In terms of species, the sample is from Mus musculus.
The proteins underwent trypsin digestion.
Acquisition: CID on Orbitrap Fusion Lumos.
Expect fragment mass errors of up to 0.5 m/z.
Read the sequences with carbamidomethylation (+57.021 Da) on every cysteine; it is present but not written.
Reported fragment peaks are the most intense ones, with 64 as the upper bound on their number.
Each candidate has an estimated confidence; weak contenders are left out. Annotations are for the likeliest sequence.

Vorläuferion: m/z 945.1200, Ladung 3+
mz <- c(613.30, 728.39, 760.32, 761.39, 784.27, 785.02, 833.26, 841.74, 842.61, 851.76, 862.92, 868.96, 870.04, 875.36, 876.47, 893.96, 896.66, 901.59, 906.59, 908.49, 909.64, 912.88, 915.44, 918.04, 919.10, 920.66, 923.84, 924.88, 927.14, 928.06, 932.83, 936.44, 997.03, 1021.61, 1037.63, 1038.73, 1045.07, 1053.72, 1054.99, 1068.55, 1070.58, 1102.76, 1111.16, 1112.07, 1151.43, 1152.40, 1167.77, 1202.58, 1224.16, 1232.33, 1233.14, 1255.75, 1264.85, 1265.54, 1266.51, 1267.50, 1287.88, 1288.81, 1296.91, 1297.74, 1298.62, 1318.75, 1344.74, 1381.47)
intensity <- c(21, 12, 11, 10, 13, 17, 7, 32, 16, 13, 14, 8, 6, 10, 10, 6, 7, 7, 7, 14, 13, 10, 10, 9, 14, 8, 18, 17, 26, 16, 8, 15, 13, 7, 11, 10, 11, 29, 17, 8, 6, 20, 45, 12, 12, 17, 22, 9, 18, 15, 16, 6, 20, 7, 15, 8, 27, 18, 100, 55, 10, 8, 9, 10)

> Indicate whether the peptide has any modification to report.
Yes, this peptide carries oxidation on M15.

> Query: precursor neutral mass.
2832.338 Da; that is (m/z − 1.00728) times 3.

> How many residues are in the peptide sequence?
The peptide is 23 residues long.

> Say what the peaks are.
760.32: y6
875.36: y7 +D
1151.43: y9 +M(ox)E
1266.51: y10 +D
1381.47: y11 +D
997.03: y16^2+
1053.72: y17^2+ +L
1111.16: y18^2+ +D
1167.77: y19^2+ +I
1232.33: y20^2+ +E
1296.91: y21^2+ +E
728.39: b6
1068.55: b9 +LLN
784.27: b13^2+
915.44: b15^2+ +DM(ox)
1037.63: b17^2+ +ED
896.66: b22^3+
936.44: b8-H2O
906.59: b15-H2O^2+
841.74: b14^2+ or b7
1287.88: b21^2+ or y21-H2O^2+
1267.50: y10 13C

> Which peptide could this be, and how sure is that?
LKEEIDLLNRDLDDM(ox)EDENEQLK
Confidence in the match: 0.99

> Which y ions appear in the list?
y6, y7, y9, y10, y11, y16, y17, y18, y19, y20 and y21.

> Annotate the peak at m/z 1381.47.
The peak at m/z 1381.47 is y11: the last 11 residues (DDMEDENEQLK), charge 1+.